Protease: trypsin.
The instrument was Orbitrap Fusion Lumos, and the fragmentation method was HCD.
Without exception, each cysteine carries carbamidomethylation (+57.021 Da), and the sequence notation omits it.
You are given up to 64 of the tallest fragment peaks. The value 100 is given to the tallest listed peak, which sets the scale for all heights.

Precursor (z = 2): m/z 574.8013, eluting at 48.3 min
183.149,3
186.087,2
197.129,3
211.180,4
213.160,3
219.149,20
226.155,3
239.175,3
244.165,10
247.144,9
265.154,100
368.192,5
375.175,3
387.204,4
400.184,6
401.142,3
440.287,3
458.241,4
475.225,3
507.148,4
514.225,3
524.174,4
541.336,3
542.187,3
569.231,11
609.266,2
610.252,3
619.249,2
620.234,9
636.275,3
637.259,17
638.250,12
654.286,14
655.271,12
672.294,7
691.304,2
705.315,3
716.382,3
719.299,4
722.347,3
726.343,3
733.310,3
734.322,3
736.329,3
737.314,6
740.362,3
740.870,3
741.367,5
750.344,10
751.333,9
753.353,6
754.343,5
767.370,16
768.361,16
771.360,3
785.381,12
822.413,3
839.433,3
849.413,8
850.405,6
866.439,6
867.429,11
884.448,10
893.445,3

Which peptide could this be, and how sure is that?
{"IGNDNGTLVFV": "firm, 99%"}

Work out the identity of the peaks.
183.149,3 unassigned
186.087,2 unassigned
197.129,3 unassigned
211.180,4 unassigned
213.160,3 LV internal
219.149,20 unassigned
226.155,3 unassigned
239.175,3 unassigned
244.165,10 unassigned
247.144,9 y2-18
265.154,100 y2
368.192,5 unassigned
375.175,3 unassigned
387.204,4 unassigned
400.184,6 b4
401.142,3 GNDN internal
440.287,3 unassigned
458.241,4 unassigned
475.225,3 unassigned
507.148,4 unassigned
514.225,3 b5
524.174,4 unassigned
541.336,3 unassigned
542.187,3 unassigned
569.231,11 unassigned
609.266,2 unassigned
610.252,3 unassigned
619.249,2 unassigned
620.234,9 unassigned
636.275,3 unassigned
637.259,17 unassigned
638.250,12 unassigned
654.286,14 b7-18
655.271,12 b7-17
672.294,7 b7
691.304,2 unassigned
705.315,3 unassigned
716.382,3 unassigned
719.299,4 unassigned
722.347,3 unassigned
726.343,3 unassigned
733.310,3 unassigned
734.322,3 unassigned
736.329,3 unassigned
737.314,6 unassigned
740.362,3 unassigned
740.870,3 unassigned
741.367,5 unassigned
750.344,10 unassigned
751.333,9 unassigned
753.353,6 unassigned
754.343,5 unassigned
767.370,16 b8-18
768.361,16 unassigned
771.360,3 unassigned
785.381,12 b8
822.413,3 unassigned
839.433,3 unassigned
849.413,8 unassigned
850.405,6 unassigned
866.439,6 b9-18
867.429,11 b9-17
884.448,10 b9
893.445,3 unassigned

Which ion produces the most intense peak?
m/z: 265.154 | Ion: y2 | Description: the last 2 residues (FV), charge 1+

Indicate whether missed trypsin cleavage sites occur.
No missed sites.

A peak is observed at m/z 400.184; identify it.
The ion at m/z 400.184 is b4, corresponding to the first 4 residues (IGND), charge 1+.

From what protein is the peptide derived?
LysM domain-containing protein (CTHT_0025200, G0S5W8, Chaetomium thermophilum), residues 317 to 327.